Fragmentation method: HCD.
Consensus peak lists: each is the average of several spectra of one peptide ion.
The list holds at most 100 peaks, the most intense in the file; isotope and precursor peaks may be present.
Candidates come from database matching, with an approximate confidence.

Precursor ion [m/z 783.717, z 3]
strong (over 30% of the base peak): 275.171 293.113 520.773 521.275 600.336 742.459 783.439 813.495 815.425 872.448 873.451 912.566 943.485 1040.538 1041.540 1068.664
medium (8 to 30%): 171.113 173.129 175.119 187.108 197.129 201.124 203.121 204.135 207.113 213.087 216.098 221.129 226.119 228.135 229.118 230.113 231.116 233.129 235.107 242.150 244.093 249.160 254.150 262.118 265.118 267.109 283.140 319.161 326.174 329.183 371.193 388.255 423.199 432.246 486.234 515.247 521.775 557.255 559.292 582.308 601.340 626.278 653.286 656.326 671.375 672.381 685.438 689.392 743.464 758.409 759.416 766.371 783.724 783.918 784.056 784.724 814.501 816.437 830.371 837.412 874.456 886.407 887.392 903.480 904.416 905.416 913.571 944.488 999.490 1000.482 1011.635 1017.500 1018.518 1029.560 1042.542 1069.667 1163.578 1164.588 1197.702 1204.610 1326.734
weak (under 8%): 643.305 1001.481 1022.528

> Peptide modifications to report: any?
Negative.

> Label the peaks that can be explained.
- 204.135: y2 +GK
- 275.171: y3 +A
- 388.255: y4 +I
- 600.336: y6 +PD
- 671.375: y7 +A
- 758.409: y8 +S
- 815.425: y9 +G
- 872.448: y10 +G
- 943.485: y11 +A
- 1040.538: y12 +P
- 520.773: y12++
- 515.247: b5
- 643.305: b6 +Q
- 904.416: b9 +GFG
- 1017.500: b10 +L
- 187.108: y2-NH3
- 371.193: y8-NH3++
- 1022.528: y12-H2O
- 254.150: b3-H2O
- 626.278: b6-NH3
- 830.371: b8-NH3
- 886.407: b9-H2O
- 887.392: b9-NH3
- 999.490: b10-H2O
- 1000.482: b10-NH3
- 783.724: parent+++
- 171.113: int(GL)
- 173.129: int(SL-CO)
- 201.124: int(SL)
- 213.087: int(PD)
- 216.098: int(GSA)
- 226.119: int(PAG)
- 228.135: int(LN)
- 229.118: int(DI)
- 242.150: int(IAG)
- 244.093: int(NE)
- 262.118: int(GFG)
- 265.118: int(YE-CO)
- 283.140: int(PAGG)
- 293.113: int(YE)
- 326.174: int(PDI)
- 521.275: y12++ iso1
- 521.775: y12++ iso2
- 601.340: y6 iso1
- 672.381: y7 iso1
- 759.416: y8 iso1
- 784.056: parent+++ iso1
- 816.437: y9 iso1
- 873.451: y10 iso1
- 874.456: y10 iso2
- 905.416: b9 iso1
- 944.488: y11 iso1
- 1001.481: b10-NH3 iso1
- 1018.518: b10 iso1
- 1041.540: y12 iso1
- 1042.542: y12 iso2

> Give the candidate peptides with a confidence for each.
ASLNEQGFGLYEPAGGSAPDIAGK (confidence 99%)

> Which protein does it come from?
3-isopropylmalate dehydrogenase (leuB, P30125), residues 270 to 293.